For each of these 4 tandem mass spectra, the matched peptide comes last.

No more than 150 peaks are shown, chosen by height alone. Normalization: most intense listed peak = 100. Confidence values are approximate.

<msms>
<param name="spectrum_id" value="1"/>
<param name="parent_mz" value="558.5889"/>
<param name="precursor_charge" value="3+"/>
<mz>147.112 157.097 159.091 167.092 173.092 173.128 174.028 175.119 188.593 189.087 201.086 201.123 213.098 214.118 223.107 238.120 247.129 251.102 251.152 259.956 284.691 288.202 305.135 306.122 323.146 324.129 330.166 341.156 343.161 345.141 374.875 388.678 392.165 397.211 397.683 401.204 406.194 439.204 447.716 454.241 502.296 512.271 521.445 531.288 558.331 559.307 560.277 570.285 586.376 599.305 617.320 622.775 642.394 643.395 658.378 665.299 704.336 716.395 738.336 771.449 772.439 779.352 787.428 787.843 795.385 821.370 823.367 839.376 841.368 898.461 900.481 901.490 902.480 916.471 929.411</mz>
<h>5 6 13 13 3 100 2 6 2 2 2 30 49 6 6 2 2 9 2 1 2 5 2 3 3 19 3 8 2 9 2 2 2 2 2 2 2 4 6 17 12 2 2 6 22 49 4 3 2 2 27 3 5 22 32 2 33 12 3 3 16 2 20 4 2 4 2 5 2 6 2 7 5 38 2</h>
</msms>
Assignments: {"213.10": "y1", "341.16": "y2", "454.24": "y3", "704.34": "y5", "622.78": "y10^2", "787.84": "y13^2", "157.10": "b2", "738.34": "b7", "839.38": "b8", "323.15": "y2-H2O", "324.13": "y2-NH3", "821.37": "b8-H2O"}
Proposed sequence: VGC[+57.0215]LHGNTMSYIQH[+57.0215]
Est. probability: 90%
Calculated monoisotopic mass: 1672.7450 Da

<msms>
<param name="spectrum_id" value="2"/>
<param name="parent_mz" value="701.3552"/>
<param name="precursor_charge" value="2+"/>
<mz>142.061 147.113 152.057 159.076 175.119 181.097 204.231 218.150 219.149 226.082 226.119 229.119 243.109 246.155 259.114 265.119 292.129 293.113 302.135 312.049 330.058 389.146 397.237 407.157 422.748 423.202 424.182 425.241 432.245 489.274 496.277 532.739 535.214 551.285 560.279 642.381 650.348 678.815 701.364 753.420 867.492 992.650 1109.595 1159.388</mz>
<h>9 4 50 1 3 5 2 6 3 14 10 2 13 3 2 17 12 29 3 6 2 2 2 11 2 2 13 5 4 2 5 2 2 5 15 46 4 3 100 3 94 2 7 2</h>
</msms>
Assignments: {"147.11": "y1", "218.15": "y2", "432.25": "y4", "642.38": "y6", "867.49": "y8", "1109.60": "y10", "293.11": "b2", "407.16": "b3", "535.21": "b4", "753.42": "y7-NH3", "425.24": "y8-H2O^2", "489.27": "y9-H2O^2", "389.15": "b3-H2O", "265.12": "a2", "226.12": "internal QP", "229.12": "internal LD", "243.11": "internal NQ", "496.28": "internal PLDVA", "551.29": "internal PQPLD", "650.35": "internal PQPLDV"}
Proposed sequence: YQ[+0.9840]NQPQPLDVAK
Est. probability: 95%
Calculated monoisotopic mass: 1400.6936 Da

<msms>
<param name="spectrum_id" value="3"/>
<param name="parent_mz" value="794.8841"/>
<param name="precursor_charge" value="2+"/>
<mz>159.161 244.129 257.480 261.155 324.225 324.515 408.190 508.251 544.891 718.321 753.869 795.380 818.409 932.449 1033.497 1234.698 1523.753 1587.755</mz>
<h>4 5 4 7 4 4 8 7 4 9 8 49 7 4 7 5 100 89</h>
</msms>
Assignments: {"261.16": "y2", "408.19": "y3", "818.41": "b6", "932.45": "b7", "1033.50": "b8", "244.13": "y2-NH3", "508.25": "b8-H2O^2", "1587.76": "precursor"}
Proposed sequence: RYEQQLNTFM[+15.9949]NK selected as M+1
Est. probability: 90%
Calculated monoisotopic mass: 1586.7511 Da

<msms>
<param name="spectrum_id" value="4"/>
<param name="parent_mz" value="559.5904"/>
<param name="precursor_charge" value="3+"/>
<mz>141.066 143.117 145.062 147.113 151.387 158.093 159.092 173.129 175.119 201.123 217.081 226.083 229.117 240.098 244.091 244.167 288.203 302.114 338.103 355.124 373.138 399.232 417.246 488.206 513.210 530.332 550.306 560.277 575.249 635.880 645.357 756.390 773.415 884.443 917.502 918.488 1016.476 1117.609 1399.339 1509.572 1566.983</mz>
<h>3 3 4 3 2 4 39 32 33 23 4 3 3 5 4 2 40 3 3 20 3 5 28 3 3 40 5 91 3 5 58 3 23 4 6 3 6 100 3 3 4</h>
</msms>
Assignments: {"175.12": "y1", "288.20": "y2", "417.25": "y3", "530.33": "y4", "645.36": "y5", "773.42": "y6", "373.14": "b4", "158.09": "y1-NH3", "399.23": "y3-H2O", "756.39": "y6-NH3", "884.44": "y7-NH3", "240.10": "b3-H2O", "355.12": "b4-H2O", "201.12": "internal DL-CO", "217.08": "internal TD", "229.12": "internal DL", "244.09": "internal DQ", "302.11": "internal DW", "159.09": "immonium W"}
Proposed sequence: EGADWTDQQDLELR selected as M+1
Est. probability: 99%
Calculated monoisotopic mass: 1674.7485 Da

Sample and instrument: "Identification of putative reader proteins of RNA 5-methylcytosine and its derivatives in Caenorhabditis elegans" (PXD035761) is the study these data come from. Organism: Caenorhabditis elegans. RNA pulldown study to find proteins that read 5-methylcytosine (m5C) and its oxidised derivatives (hm5C, hm5Cm, f5C) in C. elegans. Biotinylated RNA baits carrying modified cytosines in single-strand, double-strand and loop contexts were incubated with whole-worm lysates from gravid adults, with beads-only and unmodified-C baits as controls, in biological triplicate. Enzymatic digestion was performed using trypsin. The data come from Q Exactive. Multiply charged fragments may be listed at their singly charged m/z, since the data were charge-deconvoluted.